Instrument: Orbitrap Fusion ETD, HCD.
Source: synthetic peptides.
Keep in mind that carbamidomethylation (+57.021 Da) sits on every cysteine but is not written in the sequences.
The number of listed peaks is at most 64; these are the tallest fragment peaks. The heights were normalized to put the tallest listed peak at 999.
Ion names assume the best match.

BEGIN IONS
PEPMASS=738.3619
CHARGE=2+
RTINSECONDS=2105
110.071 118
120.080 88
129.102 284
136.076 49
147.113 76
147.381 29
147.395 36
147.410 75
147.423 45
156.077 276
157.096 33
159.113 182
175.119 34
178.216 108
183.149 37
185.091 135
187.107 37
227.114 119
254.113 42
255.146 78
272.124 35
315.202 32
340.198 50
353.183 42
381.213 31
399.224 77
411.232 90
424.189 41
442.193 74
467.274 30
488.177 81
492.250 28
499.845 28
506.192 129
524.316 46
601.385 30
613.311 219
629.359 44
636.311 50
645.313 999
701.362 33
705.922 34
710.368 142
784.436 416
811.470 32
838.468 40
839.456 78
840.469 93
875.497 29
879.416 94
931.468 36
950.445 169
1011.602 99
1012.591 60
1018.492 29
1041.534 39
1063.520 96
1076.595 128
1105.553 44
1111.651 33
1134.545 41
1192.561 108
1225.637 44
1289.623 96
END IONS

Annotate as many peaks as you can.
156.077 -> y1 +H; 227.114 -> y2 +A; 340.198 -> y3 +L; 411.232 -> y4 +A; 524.316 -> y5 +L; 784.436 -> y7 +PY; 931.468 -> y8 +M(ox); 1018.492 -> y9 +S; 1192.561 -> y11 +SS; 1289.623 -> y12 +P; 645.313 -> y12++; 187.107 -> b2 +SV; 1041.534 -> y10-CH4SO; 613.311 -> y12-CH4SO++; 636.311 -> y12-H2O++; 353.183 -> b4-H2O; 159.113 -> a2; 157.096 -> int PS-CO; 185.091 -> int PS; 254.113 -> int PSS-H2O; 272.124 -> int PSS; 506.192 -> int PSSSM(ox); 629.359 -> int PYLALA; 110.071 -> imm H; 136.076 -> imm Y

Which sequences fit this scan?
SVPSSSM(ox)PYLALAH - almost certain, 99%

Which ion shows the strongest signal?
The ion observed at m/z 645.313 is y12++. It represents the last 12 residues (PSSSMPYLALAH), charge 2+.